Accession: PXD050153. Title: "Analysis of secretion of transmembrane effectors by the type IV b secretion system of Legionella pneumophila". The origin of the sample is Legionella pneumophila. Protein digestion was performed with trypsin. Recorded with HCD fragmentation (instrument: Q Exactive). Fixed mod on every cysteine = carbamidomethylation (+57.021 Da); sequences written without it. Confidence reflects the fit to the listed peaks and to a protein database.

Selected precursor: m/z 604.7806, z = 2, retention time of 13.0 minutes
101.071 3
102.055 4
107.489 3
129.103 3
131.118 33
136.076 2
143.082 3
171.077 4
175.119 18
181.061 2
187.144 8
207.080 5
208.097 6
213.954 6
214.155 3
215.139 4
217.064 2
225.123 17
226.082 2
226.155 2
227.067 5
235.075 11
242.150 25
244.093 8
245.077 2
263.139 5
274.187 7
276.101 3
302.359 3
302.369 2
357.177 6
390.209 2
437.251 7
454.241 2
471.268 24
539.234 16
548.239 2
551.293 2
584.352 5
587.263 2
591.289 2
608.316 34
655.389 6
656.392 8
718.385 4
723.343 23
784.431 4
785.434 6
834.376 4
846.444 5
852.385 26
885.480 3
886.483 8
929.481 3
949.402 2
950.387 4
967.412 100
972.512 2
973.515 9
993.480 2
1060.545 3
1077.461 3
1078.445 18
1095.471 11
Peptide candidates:
- IQDEDGNYVR	0.99
Molecular formula: C50H77N15O20
Explained intensity: 64%
Bonds covered: 9 of 9
Measured neutral mass: 1207.547 Da
Termini: one end was not made by the enzyme
Peak annotations:
101.071,imm Q
102.055,imm E
136.076,imm Y
175.119,y_1
214.155,a_2
225.123,b_2-NH3
227.067,DE-H2O internal
242.150,b_2
244.093,QD internal
245.077,DE internal
263.139,YV internal
274.187,y_2
357.177,b_3
437.251,y_3
539.234,y_9-H2O^2
548.239,y_9^2
551.293,y_4
591.289,y_5-NH3
608.316,y_5
723.343,y_6
834.376,y_7-H2O
852.385,y_7
949.402,y_8-H2O
950.387,y_8-NH3
967.412,y_8
1077.461,y_9-H2O
1078.445,y_9-NH3
1095.471,y_9